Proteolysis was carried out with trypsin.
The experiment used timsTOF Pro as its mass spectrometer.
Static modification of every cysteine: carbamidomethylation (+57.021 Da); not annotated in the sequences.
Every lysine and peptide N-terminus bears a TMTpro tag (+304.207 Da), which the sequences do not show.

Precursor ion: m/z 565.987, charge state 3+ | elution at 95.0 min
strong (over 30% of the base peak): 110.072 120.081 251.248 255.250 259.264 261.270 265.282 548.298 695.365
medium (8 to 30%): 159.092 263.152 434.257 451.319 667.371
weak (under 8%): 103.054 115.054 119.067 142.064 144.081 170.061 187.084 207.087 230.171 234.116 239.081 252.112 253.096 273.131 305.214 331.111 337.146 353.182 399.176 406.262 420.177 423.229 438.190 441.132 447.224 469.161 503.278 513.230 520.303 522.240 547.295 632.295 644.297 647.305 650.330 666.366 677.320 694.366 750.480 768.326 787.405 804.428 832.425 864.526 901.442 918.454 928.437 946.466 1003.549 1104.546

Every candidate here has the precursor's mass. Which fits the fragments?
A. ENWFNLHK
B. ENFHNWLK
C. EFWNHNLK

B, sequence ENFHNWLK.

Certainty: 99%
Peaks accounted for:
- Imm-H, 110.07
- Imm-F, 120.08
- Imm-W, 159.09
- intact tag, 305.21
- int. NFH, 399.18
- a_1, 406.26
- b_1, 434.26
- int. HNW, 438.19
- y_1, 451.32
- a_2, 520.30
- b_2, 548.30
- a_3, 667.37
- b_3, 695.37
- y_3, 750.48
- a_4, 804.43
- b_4, 832.43
- y_4, 864.53
- b_5, 946.47